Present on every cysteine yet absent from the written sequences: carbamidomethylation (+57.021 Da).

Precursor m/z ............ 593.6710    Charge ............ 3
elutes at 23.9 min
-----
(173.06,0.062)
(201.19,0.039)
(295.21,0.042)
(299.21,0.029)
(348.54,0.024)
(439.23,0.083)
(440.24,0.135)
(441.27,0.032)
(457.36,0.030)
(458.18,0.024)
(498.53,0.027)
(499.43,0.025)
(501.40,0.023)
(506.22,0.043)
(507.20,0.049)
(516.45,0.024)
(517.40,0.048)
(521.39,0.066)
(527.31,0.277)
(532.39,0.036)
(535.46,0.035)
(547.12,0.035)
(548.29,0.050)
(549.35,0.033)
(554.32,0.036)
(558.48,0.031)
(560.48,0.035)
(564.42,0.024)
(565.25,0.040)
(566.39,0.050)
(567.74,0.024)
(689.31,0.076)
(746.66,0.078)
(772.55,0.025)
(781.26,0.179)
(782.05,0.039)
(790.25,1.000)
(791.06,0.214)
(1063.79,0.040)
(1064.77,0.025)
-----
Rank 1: TVSDNAKPSPSPKPIIK (98%)
Modified residues: none; Theoretical neutral mass: 1777.9938 Da; Error: -1.5 ppm; Bond coverage: 5 of 16; Order not shown by the fragments: T1-V2, D4-N5, A6-K7, P8-S9, P10-K17
Annotated peaks:
- b2, 201.19
- y8++, 440.24
- b5, 517.40
- y15+++, 527.31
- y10++, 532.39
- y14++, 746.66
- y15-H2O++, 781.26
- y15++, 790.25
- y10, 1063.79
- y10 M+1, 1064.77

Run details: This sample is of Trypanosoma cruzi Dm28c origin. Experimental condition: strain: Dm28c; genotype: wild type. Protein cleavage by trypsin. What were the spectra measured on? LTQ Orbitrap XL ETD. Fragment masses are of low resolution, good to about 0.5 m/z.